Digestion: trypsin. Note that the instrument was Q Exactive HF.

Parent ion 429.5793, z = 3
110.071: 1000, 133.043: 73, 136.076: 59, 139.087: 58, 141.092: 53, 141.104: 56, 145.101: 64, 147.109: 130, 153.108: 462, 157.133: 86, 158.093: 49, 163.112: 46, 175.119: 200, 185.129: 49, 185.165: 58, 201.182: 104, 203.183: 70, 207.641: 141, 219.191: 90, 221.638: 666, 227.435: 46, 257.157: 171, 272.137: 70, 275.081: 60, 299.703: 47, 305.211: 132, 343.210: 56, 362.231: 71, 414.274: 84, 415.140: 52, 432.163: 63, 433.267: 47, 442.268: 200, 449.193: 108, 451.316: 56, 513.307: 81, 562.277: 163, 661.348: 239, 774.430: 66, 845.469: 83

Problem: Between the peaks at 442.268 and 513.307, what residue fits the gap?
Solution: The residue mass of alanine (A) is 71.037, which matches the gap of 71.039.

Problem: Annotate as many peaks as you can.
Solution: 110.07 is immonium H; 133.04 is immonium C(cam); 157.13 is internal-AI-28; 158.09 is y1-17; 175.12 is y1; 185.13 is internal-AI; 221.64 is b1^2; 257.16 is b2^2; 272.14 is y2-17; 275.08 is internal-C[Carbamidomethyl]N; 305.21 is intact tag; 414.27 is a1; 432.16 is y3-17; 442.27 is b1; 449.19 is y3; 513.31 is b2; 562.28 is y4; 661.35 is y5; 774.43 is y6; 845.47 is y7

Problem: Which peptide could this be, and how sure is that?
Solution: [iTRAQ8plex]-HAIVIC[Carbamidomethyl]NR
Match probability: 0.99

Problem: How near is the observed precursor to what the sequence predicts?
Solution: The error is -5.5 ppm, given a calculated m/z of 429.5817.